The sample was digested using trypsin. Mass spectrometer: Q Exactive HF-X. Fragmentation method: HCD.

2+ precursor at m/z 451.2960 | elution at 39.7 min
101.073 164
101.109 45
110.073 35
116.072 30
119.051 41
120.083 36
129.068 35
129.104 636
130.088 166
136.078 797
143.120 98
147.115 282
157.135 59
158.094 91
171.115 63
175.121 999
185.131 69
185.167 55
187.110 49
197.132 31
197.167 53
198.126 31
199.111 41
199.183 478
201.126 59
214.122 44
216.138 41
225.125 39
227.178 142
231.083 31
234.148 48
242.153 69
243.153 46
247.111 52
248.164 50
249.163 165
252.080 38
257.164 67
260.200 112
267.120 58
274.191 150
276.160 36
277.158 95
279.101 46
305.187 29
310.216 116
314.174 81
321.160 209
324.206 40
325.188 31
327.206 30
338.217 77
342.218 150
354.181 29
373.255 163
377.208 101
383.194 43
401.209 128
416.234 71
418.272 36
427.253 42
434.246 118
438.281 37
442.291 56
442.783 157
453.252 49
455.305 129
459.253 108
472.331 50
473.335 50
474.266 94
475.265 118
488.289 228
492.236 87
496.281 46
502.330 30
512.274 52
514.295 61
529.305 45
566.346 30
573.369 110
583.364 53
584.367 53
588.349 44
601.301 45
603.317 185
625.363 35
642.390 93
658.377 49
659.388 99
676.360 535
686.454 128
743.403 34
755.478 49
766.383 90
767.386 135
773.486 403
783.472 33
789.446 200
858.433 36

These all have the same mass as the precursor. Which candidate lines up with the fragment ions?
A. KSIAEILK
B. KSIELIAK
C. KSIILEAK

Answer: A

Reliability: firm, 99%
Annotation:
147.12  y1
260.20  y2
502.33  y4
573.37  y5
686.45  y6
773.49  y7
216.14  b2
529.31  b5
642.39  b6
755.48  b7
129.10  y1-H2O
130.09  y1-NH3
243.15  y4-NH3^2
198.13  b2-H2O
199.11  b2-NH3
512.27  b5-NH3
625.36  b6-NH3
101.11  a1
442.29  p-H2O^2
442.78  p-NH3^2
Apparently also in the isolation window: KNVLQYDDVVR, charge 3, m/z 450.25; its peaks: y1 175.12, y2 274.19, b3 342.22, b4 455.31, y4 488.29, b5 583.36, y5 603.32, y6 766.38